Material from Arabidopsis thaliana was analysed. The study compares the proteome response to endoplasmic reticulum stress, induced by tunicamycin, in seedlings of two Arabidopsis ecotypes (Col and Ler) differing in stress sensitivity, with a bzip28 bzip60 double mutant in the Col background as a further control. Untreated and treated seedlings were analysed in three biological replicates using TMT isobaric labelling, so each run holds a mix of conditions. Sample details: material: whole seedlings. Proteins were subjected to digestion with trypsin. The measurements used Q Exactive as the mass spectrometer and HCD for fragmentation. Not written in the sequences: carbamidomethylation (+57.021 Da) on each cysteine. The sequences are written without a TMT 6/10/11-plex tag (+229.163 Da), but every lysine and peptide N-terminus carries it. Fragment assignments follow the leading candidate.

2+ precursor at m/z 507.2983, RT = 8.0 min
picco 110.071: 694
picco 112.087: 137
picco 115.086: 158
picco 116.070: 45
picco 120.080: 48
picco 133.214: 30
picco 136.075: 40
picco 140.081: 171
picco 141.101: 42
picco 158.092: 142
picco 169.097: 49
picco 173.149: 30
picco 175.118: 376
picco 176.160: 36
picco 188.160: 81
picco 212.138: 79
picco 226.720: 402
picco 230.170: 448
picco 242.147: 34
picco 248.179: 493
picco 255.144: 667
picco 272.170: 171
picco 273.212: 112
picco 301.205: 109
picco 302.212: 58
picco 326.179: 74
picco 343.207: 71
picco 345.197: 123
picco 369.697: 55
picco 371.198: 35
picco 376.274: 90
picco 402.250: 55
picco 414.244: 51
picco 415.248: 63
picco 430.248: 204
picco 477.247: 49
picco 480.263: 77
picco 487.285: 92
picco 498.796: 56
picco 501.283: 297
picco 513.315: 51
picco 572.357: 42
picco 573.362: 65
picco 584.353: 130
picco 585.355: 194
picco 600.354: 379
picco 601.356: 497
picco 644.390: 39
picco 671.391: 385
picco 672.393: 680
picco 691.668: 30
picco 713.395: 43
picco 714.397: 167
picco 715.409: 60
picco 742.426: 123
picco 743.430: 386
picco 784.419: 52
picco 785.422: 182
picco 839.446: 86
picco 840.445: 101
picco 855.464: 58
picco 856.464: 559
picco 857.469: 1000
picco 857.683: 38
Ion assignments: y2-NH3 at 255.144; cleaved tag at 230.170; b5 at 671.391; b4 at 600.354; y1 at 175.118; b3 at 501.283; b2 at 430.248; y2 at 272.170; y1-NH3 at 158.092; immonium R-NH3 at 112.087; y6 at 584.353; b6 at 742.426; a1 at 273.212; b1 at 301.205; y3-NH3 at 326.179; y3 at 343.207; a2 at 402.250; y5 at 513.315; y4 at 414.244; y7 at 713.395; a4 at 572.357; int AVA at 242.147
Ranked matches:
  AEAVAAPR (confidence 99%)
Formula: C41[13C]4H77N12[15N]O13
Precursor mass error: -4.7 ppm
Bond coverage: 7 of 7
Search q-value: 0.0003
Observed mass: 1012.582 Da